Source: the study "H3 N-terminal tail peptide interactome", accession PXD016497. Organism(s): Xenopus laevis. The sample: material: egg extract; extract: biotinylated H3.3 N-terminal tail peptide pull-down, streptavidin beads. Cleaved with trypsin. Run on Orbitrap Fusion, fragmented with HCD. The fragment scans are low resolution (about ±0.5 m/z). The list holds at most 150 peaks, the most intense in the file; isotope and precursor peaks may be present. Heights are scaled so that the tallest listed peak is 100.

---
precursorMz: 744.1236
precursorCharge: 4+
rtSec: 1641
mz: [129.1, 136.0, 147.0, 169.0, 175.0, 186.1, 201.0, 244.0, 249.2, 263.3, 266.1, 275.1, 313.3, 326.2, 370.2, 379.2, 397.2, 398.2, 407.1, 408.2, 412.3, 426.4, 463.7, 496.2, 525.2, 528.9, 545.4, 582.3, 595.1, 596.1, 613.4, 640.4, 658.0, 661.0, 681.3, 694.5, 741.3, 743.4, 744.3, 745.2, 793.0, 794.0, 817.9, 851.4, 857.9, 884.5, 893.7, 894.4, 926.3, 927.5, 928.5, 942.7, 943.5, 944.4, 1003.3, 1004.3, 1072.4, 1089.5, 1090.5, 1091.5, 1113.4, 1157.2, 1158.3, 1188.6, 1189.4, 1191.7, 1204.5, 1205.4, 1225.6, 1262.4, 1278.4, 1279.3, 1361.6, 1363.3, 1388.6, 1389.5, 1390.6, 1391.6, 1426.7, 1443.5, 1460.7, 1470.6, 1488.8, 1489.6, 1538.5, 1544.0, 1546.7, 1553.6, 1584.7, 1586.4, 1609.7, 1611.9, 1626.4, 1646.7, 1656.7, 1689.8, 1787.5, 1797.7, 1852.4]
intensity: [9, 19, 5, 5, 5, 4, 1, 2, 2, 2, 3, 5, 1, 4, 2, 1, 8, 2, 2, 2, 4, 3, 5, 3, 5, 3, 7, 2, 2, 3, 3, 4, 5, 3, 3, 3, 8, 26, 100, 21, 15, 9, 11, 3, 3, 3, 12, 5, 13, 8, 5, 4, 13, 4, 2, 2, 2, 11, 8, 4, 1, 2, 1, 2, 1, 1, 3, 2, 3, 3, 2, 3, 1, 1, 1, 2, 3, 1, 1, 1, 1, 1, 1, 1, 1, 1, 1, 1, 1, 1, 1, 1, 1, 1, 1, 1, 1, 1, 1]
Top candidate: SSSYVHGGLDSNGKPVEAVYGQTDIHKK - firm, 99%
Elemental formula: C129H201N37O44
Theoretical neutral mass: 2972.4628 Da
Bond coverage: 17 of 27
Protein match: Ras GTPase-activating protein-binding protein 1 isoform X1 (g3bp1.S, A0A8J0UMJ8)
Organism: Xenopus laevis
Measured neutral mass: 2972.465 Da
Order not shown by the fragments: S3-H6, G7-D10, S11-N12, G13-K14, P15-V16, G21-Q22
Peak annotations:
ion	m/z
y1 +K	147.0
y2 +K	275.1
y3 +H	412.3
y4 +I	525.2
y4^2	263.3
y5 +D	640.4
y6 +T	741.3
y8 +GQ	926.3
y9 +Y	1089.5
y9^2	545.4
y10 +V	1188.6
y12 +EA	1388.6
y14 +PV	1584.7
y14^2	793.0
y14^3	528.9
y22^2	1157.2
y27^2	1443.5
b2 +SS	175.0
b10	1003.3
b12 +SN	1204.5
b14 +GK	1389.5
b17^2 +PVE	857.9
b18^2 +A	893.7
b18^3	596.1
y7-18	851.4
b3-18	244.0
b4-18	407.1
b11-18	1072.4
b18-18^2	884.5
a14	1361.6
y1-18 or y2-18^2	129.1
Y immonium	136.0
y8 iso1	927.5
y9 iso1	1090.5
y10 iso1	1189.4
b12 iso1	1205.4